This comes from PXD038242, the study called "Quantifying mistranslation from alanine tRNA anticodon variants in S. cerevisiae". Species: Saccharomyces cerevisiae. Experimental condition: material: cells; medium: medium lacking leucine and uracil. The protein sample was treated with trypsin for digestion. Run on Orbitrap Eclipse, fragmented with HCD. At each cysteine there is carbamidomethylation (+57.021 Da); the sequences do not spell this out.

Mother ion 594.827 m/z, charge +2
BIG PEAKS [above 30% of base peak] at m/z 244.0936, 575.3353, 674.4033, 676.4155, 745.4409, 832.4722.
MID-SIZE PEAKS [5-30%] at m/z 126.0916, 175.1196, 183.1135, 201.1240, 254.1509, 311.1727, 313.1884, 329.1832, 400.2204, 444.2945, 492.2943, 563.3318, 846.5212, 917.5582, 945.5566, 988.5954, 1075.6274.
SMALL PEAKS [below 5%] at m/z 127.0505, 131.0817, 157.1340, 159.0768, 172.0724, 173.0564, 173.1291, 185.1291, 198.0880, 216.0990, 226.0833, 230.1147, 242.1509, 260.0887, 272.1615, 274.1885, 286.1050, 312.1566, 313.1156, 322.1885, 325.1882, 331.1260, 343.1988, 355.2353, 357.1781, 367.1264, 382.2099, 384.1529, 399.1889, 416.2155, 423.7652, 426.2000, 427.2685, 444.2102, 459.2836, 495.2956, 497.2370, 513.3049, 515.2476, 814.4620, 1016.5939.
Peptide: GDALSAVMK[+42.0106]VR
ID confidence: 99%
Competing matches: n/a
PTMs: acetylation on K9; Molecular formula: C50H89N15O16S; Backbone bonds with an ion: 9 of 10; Protein: Asparagine--tRNA ligase, cytoplasmic (DED81, P38707); Protein positions: 244-254; Protein's organism: Saccharomyces cerevisiae; Observed mass: 1187.639 Da
Fragment matches: 126.0916 -> imm K(ac)-NH3, 131.0817 -> SA-CO internal, 157.1340 -> AL-CO internal, 159.0768 -> SA internal, 173.0564 -> b2, 173.1291 -> LS-CO internal, 175.1196 -> y1, 183.1135 -> LS-H2O internal, 185.1291 -> AL internal, 201.1240 -> LS internal, 216.0990 -> a3, 226.0833 -> b3-H2O, 244.0936 -> b3, 254.1509 -> ALS-H2O internal, 272.1615 -> ALS internal, 274.1885 -> y2, 329.1832 -> a4, 343.1988 -> ALSA internal, 357.1781 -> b4, 416.2155 -> a5, 426.2000 -> b5-H2O, 427.2685 -> y3-NH3, 444.2102 -> b5, 444.2945 -> y3, 497.2370 -> b6-H2O, 515.2476 -> b6, 575.3353 -> y4, 674.4033 -> y5, 745.4409 -> y6, 814.4620 -> y7-H2O, 832.4722 -> y7, 945.5566 -> y8, 1016.5939 -> y9